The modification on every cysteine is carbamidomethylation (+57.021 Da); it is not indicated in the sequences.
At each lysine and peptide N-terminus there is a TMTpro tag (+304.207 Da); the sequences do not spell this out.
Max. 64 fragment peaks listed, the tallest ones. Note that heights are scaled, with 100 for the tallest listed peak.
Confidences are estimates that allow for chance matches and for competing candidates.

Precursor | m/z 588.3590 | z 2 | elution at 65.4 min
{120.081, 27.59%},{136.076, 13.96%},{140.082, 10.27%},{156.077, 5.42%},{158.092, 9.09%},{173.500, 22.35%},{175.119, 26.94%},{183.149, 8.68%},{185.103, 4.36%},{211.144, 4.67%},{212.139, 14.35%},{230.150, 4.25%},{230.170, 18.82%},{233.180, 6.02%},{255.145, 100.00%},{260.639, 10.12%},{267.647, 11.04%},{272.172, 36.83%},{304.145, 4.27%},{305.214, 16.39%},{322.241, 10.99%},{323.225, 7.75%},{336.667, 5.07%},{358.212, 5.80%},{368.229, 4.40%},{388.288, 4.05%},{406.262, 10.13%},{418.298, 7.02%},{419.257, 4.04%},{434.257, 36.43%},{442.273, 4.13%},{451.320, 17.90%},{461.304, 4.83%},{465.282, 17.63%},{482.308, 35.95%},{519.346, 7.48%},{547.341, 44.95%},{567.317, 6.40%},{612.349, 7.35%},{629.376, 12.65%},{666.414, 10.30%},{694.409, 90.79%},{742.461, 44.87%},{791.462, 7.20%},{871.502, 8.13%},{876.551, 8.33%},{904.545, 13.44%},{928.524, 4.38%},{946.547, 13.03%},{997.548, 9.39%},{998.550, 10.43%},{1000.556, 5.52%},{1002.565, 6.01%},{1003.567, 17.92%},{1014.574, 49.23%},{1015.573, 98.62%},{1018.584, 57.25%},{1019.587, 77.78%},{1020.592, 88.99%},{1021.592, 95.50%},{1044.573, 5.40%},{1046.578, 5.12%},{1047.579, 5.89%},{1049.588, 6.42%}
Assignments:
  175.119 y1
  272.172 y2
  482.308 y4
  629.376 y5
  742.461 y6
  434.257 b1
  547.341 b2
  694.409 b3
  791.462 b4
  904.545 b5
  158.092 y1-17
  255.145 y2-17
  368.229 y3-17
  465.282 y4-17
  612.349 y5-17
  406.262 a1
  519.346 a2
  666.414 a3
  876.551 a5
  183.149 int PL-28
  211.144 int PL
  358.212 int IFP
  120.081 Imm-F
  305.214 tag ion
Best hit: EIFPLPR
Confidence: 50%
Could also be: EFIPLPR, 25%

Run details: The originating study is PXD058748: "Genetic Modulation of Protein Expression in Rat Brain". Organism: Rattus norvegicus. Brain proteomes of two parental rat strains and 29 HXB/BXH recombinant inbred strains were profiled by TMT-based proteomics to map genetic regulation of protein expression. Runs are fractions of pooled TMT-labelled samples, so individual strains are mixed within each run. The sample: material: whole brain. Proteolysis: trypsin. The fragmentation method was HCD, and the measurements were made on Orbitrap Fusion.